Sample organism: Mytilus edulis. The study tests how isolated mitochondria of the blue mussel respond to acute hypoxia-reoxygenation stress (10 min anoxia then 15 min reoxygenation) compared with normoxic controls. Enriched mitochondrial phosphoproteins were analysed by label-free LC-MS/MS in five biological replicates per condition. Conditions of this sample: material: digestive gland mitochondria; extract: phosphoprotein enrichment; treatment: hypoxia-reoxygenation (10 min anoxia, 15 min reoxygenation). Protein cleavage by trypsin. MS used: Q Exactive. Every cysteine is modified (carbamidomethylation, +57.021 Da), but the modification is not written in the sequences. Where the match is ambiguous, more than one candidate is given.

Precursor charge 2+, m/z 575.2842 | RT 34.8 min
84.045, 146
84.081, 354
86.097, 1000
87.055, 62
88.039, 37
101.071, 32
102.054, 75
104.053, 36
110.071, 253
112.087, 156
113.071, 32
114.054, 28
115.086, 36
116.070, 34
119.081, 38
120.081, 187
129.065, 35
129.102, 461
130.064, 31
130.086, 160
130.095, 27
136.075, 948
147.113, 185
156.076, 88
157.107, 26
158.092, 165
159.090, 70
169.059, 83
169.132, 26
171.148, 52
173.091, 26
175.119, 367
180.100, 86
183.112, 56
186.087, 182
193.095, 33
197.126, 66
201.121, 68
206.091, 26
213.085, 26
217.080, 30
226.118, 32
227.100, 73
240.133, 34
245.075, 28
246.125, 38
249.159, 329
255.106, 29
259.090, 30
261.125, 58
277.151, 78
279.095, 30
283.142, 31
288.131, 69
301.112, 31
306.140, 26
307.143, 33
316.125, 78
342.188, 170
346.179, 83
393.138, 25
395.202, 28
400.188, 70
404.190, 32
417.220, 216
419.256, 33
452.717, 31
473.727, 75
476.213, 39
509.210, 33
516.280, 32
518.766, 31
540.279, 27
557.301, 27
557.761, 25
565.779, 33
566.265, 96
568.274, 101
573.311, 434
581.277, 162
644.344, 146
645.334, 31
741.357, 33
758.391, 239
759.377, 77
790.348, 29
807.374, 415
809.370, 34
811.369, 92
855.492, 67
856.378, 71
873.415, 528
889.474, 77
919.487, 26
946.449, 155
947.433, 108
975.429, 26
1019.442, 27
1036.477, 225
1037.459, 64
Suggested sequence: IYDNAGVAGNR
ID confidence: 0.99
Alternatives: -
Mods: none
Calculated monoisotopic mass: 1148.5574 Da
Mass error: -3.1 ppm
Matched intensity: 50%
Bonds covered: 9 of 10
Source protein: RING-type E3 ubiquitin transferase (MEDL_42439, A0A8S3TKX2)
Neutral mass: 1148.554 Da
Residues the ladder does not order: G9-N10
Fragment matches:
m/z 86.097: Imm-L/I
m/z 87.055: Imm-N
m/z 88.039: Imm-D
m/z 101.071: internal-AG-CO
m/z 112.087: Imm-R-NH3
m/z 129.065: internal-AG
m/z 136.075: Imm-Y
m/z 157.107: y1-H2O
m/z 158.092: y1-NH3
m/z 175.119: y1
m/z 186.087: internal-NA
m/z 249.159: a2
m/z 277.151: b2
m/z 279.095: internal-YD
m/z 301.112: internal-DNA
m/z 346.179: y3
m/z 393.138: internal-YDN
m/z 400.188: y4-NH3
m/z 417.220: y4
m/z 516.280: y5
m/z 573.311: y6
m/z 644.344: y7
m/z 741.357: y8-NH3
m/z 758.391: y8
m/z 856.378: y9-NH3
m/z 873.415: y9
m/z 1019.442: y10-NH3
m/z 1036.477: y10